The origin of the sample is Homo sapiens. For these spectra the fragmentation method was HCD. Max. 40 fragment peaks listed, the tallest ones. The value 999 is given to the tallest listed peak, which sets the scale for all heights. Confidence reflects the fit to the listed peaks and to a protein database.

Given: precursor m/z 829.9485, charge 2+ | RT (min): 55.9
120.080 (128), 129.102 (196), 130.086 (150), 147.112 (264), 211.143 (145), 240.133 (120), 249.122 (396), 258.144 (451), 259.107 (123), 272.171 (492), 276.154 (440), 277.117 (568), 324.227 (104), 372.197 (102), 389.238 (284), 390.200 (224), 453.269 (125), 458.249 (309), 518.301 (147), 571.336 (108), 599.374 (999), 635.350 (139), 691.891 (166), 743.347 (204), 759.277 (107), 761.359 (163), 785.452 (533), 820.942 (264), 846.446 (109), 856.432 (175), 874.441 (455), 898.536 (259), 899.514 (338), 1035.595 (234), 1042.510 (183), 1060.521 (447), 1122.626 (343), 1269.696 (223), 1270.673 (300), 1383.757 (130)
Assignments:
120.080	F immonium
129.102	y1-H2O
130.086	y1-NH3
147.112	y1
211.143	int(PL)
249.122	a2
258.144	y2-H2O
259.107	b2-H2O
276.154	y2
277.117	b2
324.227	int(PLI)
389.238	y3
390.200	b3
453.269	int(PLIE)
518.301	y8^2
599.374	y5
635.350	y10^2
691.891	y11^2
743.347	b6-H2O
761.359	b6
785.452	y6
820.942	parent-H2O^2
846.446	a7
856.432	b7-H2O
874.441	b7
898.536	y7
1035.595	y8
1042.510	b8-H2O
1060.521	b8
1122.626	y9
1269.696	y10
Candidate: EFLFSHLWPLIEK
Conf.: 0.99
Other contenders: none in contention
Modified residues: none | Molecular formula: C83H119N17O19 | Calculated monoisotopic mass: 1657.8868 Da | Backbone bonds with an ion: 10 of 12 | From protein: Isoamyl acetate-hydrolyzing esterase 1 homolog (IAH1, Q2TAA2) | Residues: 206-218 | Protein's organism: Homo sapiens | Stretches of unproven order: E1-F2, P9-L10